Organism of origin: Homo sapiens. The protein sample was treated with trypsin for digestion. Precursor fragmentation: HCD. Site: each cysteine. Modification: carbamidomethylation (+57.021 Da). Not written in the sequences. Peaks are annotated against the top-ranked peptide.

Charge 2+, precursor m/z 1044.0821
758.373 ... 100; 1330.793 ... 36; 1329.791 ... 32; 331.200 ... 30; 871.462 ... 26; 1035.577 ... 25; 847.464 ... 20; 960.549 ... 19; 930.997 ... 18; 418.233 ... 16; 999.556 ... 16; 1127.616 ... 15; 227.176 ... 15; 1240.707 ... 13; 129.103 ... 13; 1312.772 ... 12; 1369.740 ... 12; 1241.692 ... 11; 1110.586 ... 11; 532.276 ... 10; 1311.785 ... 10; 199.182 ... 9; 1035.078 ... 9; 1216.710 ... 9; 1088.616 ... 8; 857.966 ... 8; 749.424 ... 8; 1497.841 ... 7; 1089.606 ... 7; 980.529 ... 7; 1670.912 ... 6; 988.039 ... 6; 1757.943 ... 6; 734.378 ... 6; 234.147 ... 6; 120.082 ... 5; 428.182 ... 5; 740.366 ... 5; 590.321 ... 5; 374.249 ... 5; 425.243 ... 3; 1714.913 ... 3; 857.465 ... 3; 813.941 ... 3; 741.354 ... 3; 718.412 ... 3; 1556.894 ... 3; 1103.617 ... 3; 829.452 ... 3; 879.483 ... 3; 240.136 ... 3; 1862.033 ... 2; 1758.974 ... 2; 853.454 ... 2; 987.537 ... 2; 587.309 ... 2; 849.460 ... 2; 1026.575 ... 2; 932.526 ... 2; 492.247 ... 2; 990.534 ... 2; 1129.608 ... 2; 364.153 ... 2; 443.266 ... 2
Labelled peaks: 120.08 (Imm-F) | 129.10 (y1-H2O) | 199.18 (a2) | 227.18 (b2) | 234.15 (y2) | 331.20 (y3) | 364.15 (FSE internal) | 374.25 (b3) | 418.23 (y4) | 428.18 (PENS internal) | 443.27 (b4-H2O) | 492.25 (FSEK internal) | 532.28 (y5) | 590.32 (b5) | 718.41 (b6) | 740.37 (y7-H2O) | 741.35 (y7-NH3) | 749.42 (y13++) | 758.37 (y7) | 813.94 (y14++) | 829.45 (b7-H2O) | 847.46 (b7) | 853.45 (y8-H2O) | 857.47 (y15++) | 871.46 (y8) | 931.00 (y16++) | 960.55 (b8) | 987.54 (y17++) | 999.56 (y9) | 1035.08 (precursor-H2O++) | 1035.58 (precursor-NH3++) | 1088.62 (b9) | 1110.59 (y10-NH3) | 1127.62 (y10) | 1216.71 (b10) | 1240.71 (y11) | 1311.79 (b11-H2O) | 1312.77 (b11-NH3) | 1329.79 (b11) | 1330.79 (b11 M+1) | 1369.74 (y12) | 1497.84 (y13)
Top hit: ILFSEKEIQKLPENSPSK - almost certain
PTMs: none; Molecular formula: C94H155N23O30; Intensity explained: 86%; Backbone bonds with an ion: 15 of 17; Species: Homo sapiens; Measured neutral mass: 2086.150 Da; Residues whose order the peaks leave open: P12-E13, S17-K18